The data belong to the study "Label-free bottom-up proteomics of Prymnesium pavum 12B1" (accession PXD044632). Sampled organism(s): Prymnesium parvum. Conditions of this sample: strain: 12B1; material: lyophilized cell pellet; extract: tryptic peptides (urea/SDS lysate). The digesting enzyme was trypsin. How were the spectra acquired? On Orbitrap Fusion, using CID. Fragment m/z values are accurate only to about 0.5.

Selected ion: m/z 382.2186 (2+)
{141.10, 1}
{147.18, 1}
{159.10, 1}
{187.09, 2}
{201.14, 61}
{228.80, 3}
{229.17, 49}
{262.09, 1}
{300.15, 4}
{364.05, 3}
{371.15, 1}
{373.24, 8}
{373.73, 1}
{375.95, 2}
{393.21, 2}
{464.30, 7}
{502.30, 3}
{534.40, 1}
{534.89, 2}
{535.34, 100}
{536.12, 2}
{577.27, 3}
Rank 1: DIAAFVK [95%]
Mods: none; Theoretical neutral mass: 762.4276 Da; Bond coverage: 3 of 6; Source protein: Dynein light chain (AB1Y20_005135, A0AB34J5B2); Organism: Prymnesium parvum; Precursor neutral mass: 762.423 Da; Order taken from the database: D1-I2, F5-K7
Identified fragments: 393.21 (y3), 464.30 (y4), 535.34 (y5), 229.17 (b2), 300.15 (b3), 371.15 (b4), 201.14 (a2), 373.24 (p-H2O²⁺)